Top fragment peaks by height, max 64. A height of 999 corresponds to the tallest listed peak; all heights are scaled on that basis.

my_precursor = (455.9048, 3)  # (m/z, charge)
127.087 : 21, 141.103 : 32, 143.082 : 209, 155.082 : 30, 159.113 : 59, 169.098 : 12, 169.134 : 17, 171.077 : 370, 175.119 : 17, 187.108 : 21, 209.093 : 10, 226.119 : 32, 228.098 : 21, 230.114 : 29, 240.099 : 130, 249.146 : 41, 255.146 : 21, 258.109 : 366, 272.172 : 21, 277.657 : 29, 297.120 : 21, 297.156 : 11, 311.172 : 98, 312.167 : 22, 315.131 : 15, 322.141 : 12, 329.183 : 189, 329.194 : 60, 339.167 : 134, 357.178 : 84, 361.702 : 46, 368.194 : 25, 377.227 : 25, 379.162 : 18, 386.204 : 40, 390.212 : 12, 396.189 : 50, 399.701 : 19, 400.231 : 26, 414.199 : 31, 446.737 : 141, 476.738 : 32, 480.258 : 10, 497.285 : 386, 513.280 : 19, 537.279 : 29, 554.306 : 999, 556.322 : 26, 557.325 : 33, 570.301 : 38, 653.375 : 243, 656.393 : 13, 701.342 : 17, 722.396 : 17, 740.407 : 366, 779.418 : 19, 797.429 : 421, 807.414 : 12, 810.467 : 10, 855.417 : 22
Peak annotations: y1 at 175.119 | y2-NH3 at 255.146 | y2 at 272.172 | b4-H2O at 297.156 | y3-NH3 at 312.167 | y3 at 329.194 | y8^2 at 399.701 | y10^2 at 476.738 | y5 at 513.280 | y6 at 570.301 | y7 at 701.342 | y9 at 855.417
Proposed peptide: GGISVPGPMGPSGPR
Confidence: 90%
Calculated mass: 1364.6871 Da | Precursor mass error: +4.0 ppm | Intensity explained: 6% | Bonds covered: 9 of 14 | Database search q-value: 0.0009 | Observed mass: 1364.693 Da

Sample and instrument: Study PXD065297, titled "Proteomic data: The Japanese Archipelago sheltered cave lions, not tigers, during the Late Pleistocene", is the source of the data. Digestion: trypsin. Peptides were fragmented with HCD and the spectra were recorded on Orbitrap Exploris 480.